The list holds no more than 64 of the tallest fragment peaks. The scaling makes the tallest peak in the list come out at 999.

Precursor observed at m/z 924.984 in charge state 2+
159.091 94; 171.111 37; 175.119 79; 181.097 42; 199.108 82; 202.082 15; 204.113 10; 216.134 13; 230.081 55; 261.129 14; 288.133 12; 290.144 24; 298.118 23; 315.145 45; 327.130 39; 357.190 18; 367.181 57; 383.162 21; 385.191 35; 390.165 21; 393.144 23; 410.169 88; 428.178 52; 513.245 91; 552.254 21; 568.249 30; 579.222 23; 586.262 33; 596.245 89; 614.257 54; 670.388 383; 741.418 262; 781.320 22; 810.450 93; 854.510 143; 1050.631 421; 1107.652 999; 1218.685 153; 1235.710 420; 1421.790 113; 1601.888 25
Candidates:
- NDPTWQGPVLAPGLIDR 0.99
Mods: none
Formula: C83H129N23O25
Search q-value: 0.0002
Fragment assignments:
1107.652 y11
1050.631 y10
1235.710 y12
670.388 y6
741.418 y7
1218.685 y12-NH3
854.510 y8
1421.790 y13
159.091 imm(W)
810.450 y15++
513.245 internal PTWQ
596.245 b5-H2O
410.169 b4-H2O
199.108 internal PT
175.119 y1
614.257 b5
428.178 b4
315.145 internal WQ
181.097 internal PT-H2O
327.130 b3
171.111 internal GL
586.262 a5
1601.888 y15-H2O
290.144 y2
781.320 b7-H2O
202.082 a2
288.133 internal TW

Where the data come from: Digestion: trypsin.